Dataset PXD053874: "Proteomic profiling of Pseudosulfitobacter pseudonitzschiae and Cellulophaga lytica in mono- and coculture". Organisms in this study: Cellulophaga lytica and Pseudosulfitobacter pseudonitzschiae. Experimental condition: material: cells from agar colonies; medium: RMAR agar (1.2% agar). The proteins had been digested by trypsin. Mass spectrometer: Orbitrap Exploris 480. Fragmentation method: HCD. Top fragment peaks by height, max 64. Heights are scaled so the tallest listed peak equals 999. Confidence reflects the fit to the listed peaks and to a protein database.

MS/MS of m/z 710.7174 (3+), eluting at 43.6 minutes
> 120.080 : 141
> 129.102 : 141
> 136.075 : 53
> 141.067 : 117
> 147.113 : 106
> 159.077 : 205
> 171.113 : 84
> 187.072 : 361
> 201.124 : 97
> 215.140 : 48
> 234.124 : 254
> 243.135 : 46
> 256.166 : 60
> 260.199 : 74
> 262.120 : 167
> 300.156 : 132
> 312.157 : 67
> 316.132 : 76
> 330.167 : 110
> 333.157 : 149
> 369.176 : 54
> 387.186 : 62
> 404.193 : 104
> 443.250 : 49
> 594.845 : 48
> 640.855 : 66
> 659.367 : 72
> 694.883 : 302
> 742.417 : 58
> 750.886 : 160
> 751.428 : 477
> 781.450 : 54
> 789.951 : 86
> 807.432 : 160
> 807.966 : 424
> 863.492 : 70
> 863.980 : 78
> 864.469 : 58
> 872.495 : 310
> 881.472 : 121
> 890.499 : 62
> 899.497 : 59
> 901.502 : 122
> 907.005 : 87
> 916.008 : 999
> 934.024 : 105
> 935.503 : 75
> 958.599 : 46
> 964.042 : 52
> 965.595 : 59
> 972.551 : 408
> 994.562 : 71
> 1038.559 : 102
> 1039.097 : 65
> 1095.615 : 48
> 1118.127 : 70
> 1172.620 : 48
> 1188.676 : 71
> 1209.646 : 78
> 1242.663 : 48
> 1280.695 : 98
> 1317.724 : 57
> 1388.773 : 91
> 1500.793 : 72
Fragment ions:
147.113  y_1 +K
881.472  y_7
994.562  y_8 +L
1095.615  y_9 +T
1209.646  y_10 +N
1280.695  y_11 +A
640.855  y_11²⁺
1500.793  y_13 +GY
750.886  y_13²⁺
807.432  y_14²⁺ +L
863.980  y_15²⁺ +I
899.497  y_16²⁺ +A
262.120  b_2 +NF
333.157  b_3 +A
404.193  b_4 +A
129.102  y_1-H2O
890.499  y_16-H2O²⁺
316.132  b_3-NH3
234.124  a_2
256.166  internal AAI
120.080  F immonium
136.075  Y immonium
What it could be:
- NFAAILGYANTLSNLKEYK, probability 99%
Elemental formula: C98H152N24O29
Explained intensity: 28%
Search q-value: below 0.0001
Source protein: Tetratricopeptide TPR_2 repeat-containing protein (Celly_1234, F0RGN3)
Residues: 119-137
Organism: Cellulophaga lytica
Neutral mass: 2129.130 Da
Likely interfering peptide: GELSEILAETEKEEKALLK, 3+, precursor 710.73. Ions: b_2 187.072, y_2 260.199, b_3 300.156, y_8 958.599, y_11 1317.724, y_12 1388.773